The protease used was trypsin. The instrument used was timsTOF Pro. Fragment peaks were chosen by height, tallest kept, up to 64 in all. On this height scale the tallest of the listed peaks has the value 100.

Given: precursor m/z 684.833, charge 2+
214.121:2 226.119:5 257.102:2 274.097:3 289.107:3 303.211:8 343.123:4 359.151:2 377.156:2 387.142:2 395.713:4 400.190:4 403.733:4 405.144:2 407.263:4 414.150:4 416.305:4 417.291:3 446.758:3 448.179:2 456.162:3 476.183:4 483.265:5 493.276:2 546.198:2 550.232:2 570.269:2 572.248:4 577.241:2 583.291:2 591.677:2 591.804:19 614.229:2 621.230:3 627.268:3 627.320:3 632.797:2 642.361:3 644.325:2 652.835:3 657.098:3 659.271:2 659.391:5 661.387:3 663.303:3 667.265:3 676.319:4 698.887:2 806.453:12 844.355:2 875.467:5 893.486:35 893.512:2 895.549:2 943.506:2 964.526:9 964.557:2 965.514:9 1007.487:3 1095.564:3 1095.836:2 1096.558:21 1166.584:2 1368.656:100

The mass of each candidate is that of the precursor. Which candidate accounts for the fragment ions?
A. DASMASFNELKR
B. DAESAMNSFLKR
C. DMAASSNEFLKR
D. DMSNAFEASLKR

A, sequence DASMASFNELKR.

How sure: near certain, 99%
Matched peaks:
- y2, 303.21
- y6++, 403.73
- b4, 405.14
- y3, 416.31
- b5, 476.18
- y10-NH3++, 583.29
- y10++, 591.80
- y11++, 627.32
- y5-NH3, 642.36
- y5, 659.39
- parent-NH3++, 676.32
- y6, 806.45
- y7-H2O, 875.47
- y7, 893.49
- y8, 964.53
- y9, 1095.56
- parent, 1368.66